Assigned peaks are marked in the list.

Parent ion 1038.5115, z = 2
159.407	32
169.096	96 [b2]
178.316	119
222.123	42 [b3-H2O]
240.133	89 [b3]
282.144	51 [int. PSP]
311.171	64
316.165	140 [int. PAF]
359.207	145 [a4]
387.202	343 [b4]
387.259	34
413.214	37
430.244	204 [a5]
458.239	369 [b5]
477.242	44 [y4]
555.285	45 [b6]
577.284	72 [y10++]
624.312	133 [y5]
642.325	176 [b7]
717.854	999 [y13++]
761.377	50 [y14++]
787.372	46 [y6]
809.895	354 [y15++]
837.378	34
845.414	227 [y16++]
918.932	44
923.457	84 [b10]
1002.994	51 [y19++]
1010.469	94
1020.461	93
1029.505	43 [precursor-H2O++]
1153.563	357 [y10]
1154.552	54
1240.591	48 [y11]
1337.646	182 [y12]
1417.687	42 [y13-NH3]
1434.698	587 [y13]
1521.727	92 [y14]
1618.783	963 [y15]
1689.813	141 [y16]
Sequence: APAFAPSPPSPPTAYFSNTR (confidence 0.99)
Molecular formula: C96H138N24O28 | Calculated monoisotopic mass: 2075.0112 Da | Error: -1.3 ppm

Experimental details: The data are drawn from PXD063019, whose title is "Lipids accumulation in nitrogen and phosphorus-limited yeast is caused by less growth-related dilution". The study's record names Yarrowia lipolytica and Rhodotorula toruloides. The proteins were cleaved with trypsin. Fragmentation was done with HCD.